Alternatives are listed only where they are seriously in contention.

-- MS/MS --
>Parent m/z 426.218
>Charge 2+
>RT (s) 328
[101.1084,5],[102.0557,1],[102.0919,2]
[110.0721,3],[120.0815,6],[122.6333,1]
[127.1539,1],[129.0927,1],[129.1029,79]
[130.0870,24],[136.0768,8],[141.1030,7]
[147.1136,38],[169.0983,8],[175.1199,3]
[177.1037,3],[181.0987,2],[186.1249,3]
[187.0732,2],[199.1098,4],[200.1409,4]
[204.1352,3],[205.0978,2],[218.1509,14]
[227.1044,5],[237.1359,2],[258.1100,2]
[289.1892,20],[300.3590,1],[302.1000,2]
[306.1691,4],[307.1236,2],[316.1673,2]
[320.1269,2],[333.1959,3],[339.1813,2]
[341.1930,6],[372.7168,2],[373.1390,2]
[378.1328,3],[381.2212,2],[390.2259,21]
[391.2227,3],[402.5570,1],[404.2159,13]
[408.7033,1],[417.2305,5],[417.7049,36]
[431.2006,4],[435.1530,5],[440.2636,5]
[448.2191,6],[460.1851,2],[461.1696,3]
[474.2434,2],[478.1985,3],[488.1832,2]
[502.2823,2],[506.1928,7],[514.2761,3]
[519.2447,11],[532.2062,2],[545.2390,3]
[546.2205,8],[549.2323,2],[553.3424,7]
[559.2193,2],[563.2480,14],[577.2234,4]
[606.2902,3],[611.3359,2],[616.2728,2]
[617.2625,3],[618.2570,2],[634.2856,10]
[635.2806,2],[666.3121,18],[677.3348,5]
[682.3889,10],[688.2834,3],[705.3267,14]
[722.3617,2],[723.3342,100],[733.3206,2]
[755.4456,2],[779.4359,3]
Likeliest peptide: KGFDDAAK, very high, 99%
Formula: C37H58N10O13
Monoisotopic mass: 850.4185 Da
Matched intensity: 73%
Backbone bonds with an ion: 7 of 7
Protein: Periplasmic binding protein domain (DEACI_1349, A0A8S0WXK9)
Protein positions: 59-66
Order not fixed by the main ion series: none
Ion assignments: 723.33 -> y7, 129.10 -> y1-H2O, 147.11 -> y1, 417.70 -> prec-NH3++, 130.09 -> y1-NH3, 289.19 -> y3, 666.31 -> y6, 218.15 -> y2, 705.33 -> b7, 563.25 -> b5, 404.22 -> y4, 519.24 -> y5, 634.29 -> b6, 169.10 -> b2-NH3, 546.22 -> b5-NH3, 448.22 -> b4, 120.08 -> imm(F), 101.11 -> a1, 435.15 -> internal GFDD, 200.14 -> y2-H2O, 333.20 -> b3, 378.13 -> internal FDD, 545.24 -> b5-H2O, 617.26 -> b6-NH3, 606.29 -> a6, 186.12 -> b2, 177.10 -> internal GF-CO, 187.07 -> internal DA, 320.13 -> internal GFD, 616.27 -> b6-H2O, 316.17 -> b3-NH3, 205.10 -> internal GF, 302.10 -> internal DDA, 258.11 -> internal DAA, 373.14 -> internal DDAA

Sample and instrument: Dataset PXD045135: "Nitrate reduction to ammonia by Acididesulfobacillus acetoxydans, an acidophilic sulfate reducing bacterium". organism=Acididesulfobacillus acetoxydans. Conditions of this sample: strain: DSM 29876; material: cells; medium: anoxic basal medium with glycerol and yeast extract; time: mid-exponential phase; treatment: sulfate as electron acceptor (20 mM sulfate). For digestion, trypsin was used. Data were collected with HCD fragmentation on Orbitrap Exploris 480.